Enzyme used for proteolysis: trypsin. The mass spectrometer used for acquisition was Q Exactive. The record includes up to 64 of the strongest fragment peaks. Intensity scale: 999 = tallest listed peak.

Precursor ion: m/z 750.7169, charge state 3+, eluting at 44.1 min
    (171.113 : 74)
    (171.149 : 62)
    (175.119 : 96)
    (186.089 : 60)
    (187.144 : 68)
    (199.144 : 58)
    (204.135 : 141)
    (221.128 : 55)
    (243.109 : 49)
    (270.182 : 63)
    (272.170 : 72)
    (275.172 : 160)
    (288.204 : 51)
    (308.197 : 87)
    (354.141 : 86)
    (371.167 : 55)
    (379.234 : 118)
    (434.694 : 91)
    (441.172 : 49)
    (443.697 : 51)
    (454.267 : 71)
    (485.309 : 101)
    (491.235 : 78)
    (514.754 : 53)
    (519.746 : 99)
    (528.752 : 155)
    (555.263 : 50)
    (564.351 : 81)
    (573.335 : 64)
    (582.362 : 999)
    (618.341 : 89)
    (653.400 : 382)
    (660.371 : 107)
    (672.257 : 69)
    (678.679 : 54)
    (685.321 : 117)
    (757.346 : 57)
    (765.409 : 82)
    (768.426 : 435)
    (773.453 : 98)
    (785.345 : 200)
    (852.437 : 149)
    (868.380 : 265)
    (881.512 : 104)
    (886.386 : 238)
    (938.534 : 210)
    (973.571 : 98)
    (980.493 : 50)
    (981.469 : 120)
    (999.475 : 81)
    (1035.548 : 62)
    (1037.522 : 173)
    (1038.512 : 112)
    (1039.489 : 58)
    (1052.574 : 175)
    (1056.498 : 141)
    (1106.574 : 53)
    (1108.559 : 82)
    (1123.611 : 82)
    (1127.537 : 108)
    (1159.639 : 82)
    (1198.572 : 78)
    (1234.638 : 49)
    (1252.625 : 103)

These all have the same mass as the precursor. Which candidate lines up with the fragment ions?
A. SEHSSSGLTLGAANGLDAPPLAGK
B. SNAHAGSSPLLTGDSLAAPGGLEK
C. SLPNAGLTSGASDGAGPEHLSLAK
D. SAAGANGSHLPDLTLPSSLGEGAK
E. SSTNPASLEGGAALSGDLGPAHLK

SEHSSSGLTLGAANGLDAPPLAGK, labeled A. A count of matched b and y ions gives 22 for A, 0 for B, 0 for C, 1 for D and 0 for E.

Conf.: 0.99
Ions assigned: GL internal at 171.113; AN internal at 186.089; y2 at 204.135; ANG internal at 243.109; y3 at 275.172; PPL internal at 308.197; b3 at 354.141; APPL internal at 379.234; b9-H2O++ at 434.694; b4 at 441.172; b9++ at 443.697; y5 at 485.309; b10-H2O++ at 491.235; b11-H2O++ at 519.746; b11++ at 528.752; b12-H2O++ at 555.263; y6 at 582.362; y7 at 653.400; b7 at 672.257; b15++ at 685.321; a8 at 757.346; y8 at 768.426; b8 at 785.345; b9-H2O at 868.380; y9 at 881.512; b9 at 886.386; y10 at 938.534; b10-H2O at 981.469; b10 at 999.475; y11-NH3 at 1035.548; y11 at 1052.574; b11 at 1056.498; y12 at 1123.611; b12 at 1127.537; b13 at 1198.572; y14-NH3 at 1234.638